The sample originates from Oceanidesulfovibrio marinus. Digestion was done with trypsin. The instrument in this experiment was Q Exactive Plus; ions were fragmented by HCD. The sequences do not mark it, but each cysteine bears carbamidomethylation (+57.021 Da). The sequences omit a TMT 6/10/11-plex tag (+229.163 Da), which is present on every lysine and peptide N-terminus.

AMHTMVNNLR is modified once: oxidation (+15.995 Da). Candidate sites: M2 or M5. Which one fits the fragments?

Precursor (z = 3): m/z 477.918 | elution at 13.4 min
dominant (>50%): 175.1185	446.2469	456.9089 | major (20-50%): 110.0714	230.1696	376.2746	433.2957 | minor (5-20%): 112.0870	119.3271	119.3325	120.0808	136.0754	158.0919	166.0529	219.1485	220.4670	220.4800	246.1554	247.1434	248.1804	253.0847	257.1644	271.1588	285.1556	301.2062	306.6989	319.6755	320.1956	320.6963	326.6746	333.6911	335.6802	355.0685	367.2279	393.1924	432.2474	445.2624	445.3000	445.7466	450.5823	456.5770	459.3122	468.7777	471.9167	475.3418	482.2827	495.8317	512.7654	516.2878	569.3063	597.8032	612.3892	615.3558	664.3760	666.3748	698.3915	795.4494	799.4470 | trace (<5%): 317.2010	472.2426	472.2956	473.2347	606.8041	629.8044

Judged by b3 2+ at 285.1556, b4 2+ at 335.6802 and b2 at 432.2474, the fit is to M5 and not to M2. Modification site M5, peptide AMHTM[+15.9949]VNNLR.

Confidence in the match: 0.99
Identified fragments: 110.0714 [Imm-H], 112.0870 [Imm-R-NH3], 158.0919 [y1-NH3], 175.1185 [y1], 230.1696 [intact tag], 285.1556 [b3 2+], 301.2062 [b1], 326.6746 [b4-H2O 2+], 335.6802 [b4 2+], 432.2474 [b2], 471.9167 [precursor-H2O 3+], 472.2426 [precursor-NH3 3+], 516.2878 [y4], 569.3063 [b3], 615.3558 [y5], 698.3915 [y6-CH4SO]